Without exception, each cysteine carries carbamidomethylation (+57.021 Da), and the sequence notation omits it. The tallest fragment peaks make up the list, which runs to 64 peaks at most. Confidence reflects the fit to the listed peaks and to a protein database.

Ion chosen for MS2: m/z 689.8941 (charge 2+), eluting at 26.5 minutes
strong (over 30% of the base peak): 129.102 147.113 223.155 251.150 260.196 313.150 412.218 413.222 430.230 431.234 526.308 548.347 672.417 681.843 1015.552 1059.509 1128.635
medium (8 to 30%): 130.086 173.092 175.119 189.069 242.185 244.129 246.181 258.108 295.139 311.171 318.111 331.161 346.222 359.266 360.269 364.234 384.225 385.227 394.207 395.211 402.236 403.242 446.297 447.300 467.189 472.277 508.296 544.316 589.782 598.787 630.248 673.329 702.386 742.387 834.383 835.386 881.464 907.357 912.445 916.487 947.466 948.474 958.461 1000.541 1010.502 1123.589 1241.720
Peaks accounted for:
147.113: y1
260.196: y2
702.386: y6
916.487: y8
1015.552: y9
1128.635: y10
1241.720: y11
251.150: b2
364.234: b3
129.102: y1-H2O
130.086: y1-NH3
242.185: y2-H2O
346.222: b3-H2O
223.155: a2
Candidates, best first:
1. HLIVVDRDGNLK	0.99
Mods: none | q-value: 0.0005 | Neutral mass: 1377.774 Da

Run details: The sample: organism: Metallosphaera javensis; material: whole cells; treatment: none (host monoculture). The proteins had been digested by trypsin. Fragmentation was carried out by HCD, with Orbitrap Exploris 480 as the instrument.